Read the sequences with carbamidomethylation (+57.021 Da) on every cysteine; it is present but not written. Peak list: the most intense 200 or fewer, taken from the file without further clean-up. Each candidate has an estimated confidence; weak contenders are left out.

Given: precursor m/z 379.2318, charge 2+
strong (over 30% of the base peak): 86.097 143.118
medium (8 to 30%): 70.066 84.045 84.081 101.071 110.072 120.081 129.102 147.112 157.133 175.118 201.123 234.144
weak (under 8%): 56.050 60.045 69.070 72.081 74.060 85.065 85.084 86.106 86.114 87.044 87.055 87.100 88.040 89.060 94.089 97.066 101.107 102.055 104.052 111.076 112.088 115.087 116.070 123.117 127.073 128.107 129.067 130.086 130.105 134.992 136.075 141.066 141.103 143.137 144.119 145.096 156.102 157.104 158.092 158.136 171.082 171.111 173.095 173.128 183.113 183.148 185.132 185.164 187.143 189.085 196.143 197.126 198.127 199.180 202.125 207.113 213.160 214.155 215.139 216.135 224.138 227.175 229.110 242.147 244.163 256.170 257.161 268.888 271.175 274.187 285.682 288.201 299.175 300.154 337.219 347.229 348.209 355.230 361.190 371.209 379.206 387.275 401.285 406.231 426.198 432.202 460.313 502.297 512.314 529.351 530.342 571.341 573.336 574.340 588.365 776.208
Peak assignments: 175.118 y1 +R; 274.187 y2 +V; 387.275 y3 +L; 502.297 y4 +D; 573.336 y5 +A; 185.132 b2 +AL; 256.170 b3 +A; 158.092 y1-NH3; 257.161 y2-NH3; 157.133 a2; 300.154 int LAD; 72.081 imm(V); 86.097 imm(L/I); 88.040 imm(D); 112.088 imm(R-NH3); 158.136 a2 13C; 574.340 y5 13C
Proposed peptides:
1. ALADLVR, probability 0.70
2. LAVAEVR, probability 0.25
Different peptides fit this precursor.
Precursor neutral mass: 756.449 Da

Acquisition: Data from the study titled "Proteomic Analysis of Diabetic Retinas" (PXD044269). The sample was obtained from Mus musculus. Experimental condition: strain: C57BL/6J; material: retina; extract: global proteome (no glycan enrichment). Cleaved with trypsin. MS2 spectra: HCD, acquired on LTQ Orbitrap Velos.